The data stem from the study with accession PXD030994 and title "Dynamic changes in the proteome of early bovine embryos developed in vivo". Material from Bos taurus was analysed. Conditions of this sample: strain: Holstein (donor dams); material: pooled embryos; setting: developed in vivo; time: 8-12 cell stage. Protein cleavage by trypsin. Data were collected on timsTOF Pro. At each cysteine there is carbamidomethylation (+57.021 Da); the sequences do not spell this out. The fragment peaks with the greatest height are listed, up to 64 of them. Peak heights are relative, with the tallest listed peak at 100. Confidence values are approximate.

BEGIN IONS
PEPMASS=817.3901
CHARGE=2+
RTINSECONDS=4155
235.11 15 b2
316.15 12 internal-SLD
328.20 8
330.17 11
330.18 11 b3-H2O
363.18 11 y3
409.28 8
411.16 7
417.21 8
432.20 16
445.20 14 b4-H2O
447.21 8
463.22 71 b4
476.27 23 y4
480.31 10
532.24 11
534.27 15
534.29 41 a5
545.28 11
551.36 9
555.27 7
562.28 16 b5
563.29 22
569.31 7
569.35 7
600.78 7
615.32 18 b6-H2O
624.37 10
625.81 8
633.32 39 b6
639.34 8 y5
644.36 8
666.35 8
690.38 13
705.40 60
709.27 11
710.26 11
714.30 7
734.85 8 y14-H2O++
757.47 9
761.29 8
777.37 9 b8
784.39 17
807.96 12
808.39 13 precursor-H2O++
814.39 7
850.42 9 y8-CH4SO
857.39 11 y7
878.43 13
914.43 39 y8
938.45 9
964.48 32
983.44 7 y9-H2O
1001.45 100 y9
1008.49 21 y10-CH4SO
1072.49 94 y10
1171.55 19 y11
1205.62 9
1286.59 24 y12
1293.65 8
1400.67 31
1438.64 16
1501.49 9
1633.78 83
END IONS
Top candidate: FSLDVASGM[Oxidation]AYLESK - 0.99
Elemental formula: C72H112N16O25S | Precursor error: -3.0 ppm | Cleavages seen: 10 of 14 | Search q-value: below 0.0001 | Protein match: Tyrosine-protein kinase (FER, E1BNE0) | Residues: 622-636 | Order taken from the database: F1-S2, M9-A10, E13-K15